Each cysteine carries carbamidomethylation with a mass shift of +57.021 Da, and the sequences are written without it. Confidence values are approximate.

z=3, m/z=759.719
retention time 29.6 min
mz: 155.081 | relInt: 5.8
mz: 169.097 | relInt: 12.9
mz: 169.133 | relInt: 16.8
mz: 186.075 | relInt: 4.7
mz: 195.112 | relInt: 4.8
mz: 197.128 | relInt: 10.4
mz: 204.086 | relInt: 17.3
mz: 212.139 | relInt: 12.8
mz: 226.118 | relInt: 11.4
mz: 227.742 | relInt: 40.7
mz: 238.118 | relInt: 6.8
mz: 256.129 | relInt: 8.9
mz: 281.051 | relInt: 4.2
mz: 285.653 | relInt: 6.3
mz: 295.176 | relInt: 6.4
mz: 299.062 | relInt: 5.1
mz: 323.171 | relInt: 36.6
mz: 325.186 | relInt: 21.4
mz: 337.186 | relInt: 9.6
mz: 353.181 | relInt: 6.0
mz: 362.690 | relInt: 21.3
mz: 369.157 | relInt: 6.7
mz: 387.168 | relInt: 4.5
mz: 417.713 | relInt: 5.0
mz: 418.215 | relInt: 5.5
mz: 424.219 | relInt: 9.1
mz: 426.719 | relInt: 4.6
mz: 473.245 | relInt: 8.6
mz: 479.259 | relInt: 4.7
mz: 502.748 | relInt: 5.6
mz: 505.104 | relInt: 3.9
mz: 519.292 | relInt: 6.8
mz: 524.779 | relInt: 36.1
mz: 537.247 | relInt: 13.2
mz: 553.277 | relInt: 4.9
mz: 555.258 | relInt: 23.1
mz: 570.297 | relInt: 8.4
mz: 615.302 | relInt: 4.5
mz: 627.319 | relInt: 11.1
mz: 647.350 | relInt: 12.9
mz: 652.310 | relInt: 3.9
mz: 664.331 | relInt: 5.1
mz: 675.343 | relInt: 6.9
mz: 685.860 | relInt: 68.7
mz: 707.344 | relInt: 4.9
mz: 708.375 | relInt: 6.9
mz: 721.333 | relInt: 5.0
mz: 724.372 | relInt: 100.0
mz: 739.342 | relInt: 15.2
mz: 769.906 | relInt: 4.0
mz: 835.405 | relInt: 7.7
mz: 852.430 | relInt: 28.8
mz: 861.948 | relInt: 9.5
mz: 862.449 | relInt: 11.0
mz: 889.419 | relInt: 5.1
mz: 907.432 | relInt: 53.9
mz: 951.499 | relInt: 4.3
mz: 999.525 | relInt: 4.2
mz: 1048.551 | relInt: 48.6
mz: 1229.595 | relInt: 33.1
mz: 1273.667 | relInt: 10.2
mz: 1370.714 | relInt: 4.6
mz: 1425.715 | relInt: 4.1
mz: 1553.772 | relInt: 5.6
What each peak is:
473.245,y(5)
570.297,y(6)
285.653,y(6)(2+)
627.319,y(7)
724.372,y(8)
362.690,y(8)(2+)
852.430,y(9)
426.719,y(9)(2+)
951.499,y(10)
1048.551,y(11)
524.779,y(11)(2+)
1273.667,y(13)
1370.714,y(14)
685.860,y(14)(2+)
769.906,y(16)(2+)
861.948,y(18)(2+)
169.097,b(2)
337.186,b(4)
424.219,b(5)
555.258,b(6)
652.310,b(7)
739.342,b(8)
907.432,b(10)
1229.595,b(13)
1425.715,b(15)
1553.772,b(16)
553.277,y(6)-NH3
707.344,y(8)-NH3
835.405,y(9)-NH3
417.713,y(9)-H2O(2+)
537.247,b(6)-H2O
721.333,b(8)-H2O
889.419,b(10)-H2O
155.081,int. PG
169.133,int. PV-CO
195.112,int. PP
197.128,int. PV
226.118,int. PQ
238.118,int. PAS-H2O
256.129,int. PAS
323.171,int. PPQ
325.186,int. QPV
353.181,int. PSPA
387.168,int. PASM
479.259,int. PVQPG
519.292,int. PPQPV
647.350,int. PPQPVQ
862.449,y(18)(2+) M+1
Call: PAPASMPSPAPPQPVQPGPPGGSR
Estimated confidence: confident, 99%
Mods: none
Formula: C100H157N29O30S
Monoisotopic mass: 2276.1372 Da
Explained intensity: 84%
Bond coverage: 15 of 23
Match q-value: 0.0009
Neutral mass: 2276.135 Da
Order not shown by the fragments: P1-A2, P3-A4, P9-A10, P12-Q13, P20-R24

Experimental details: Proteins were proteolysed with trypsin. Fragmentation was carried out by HCD.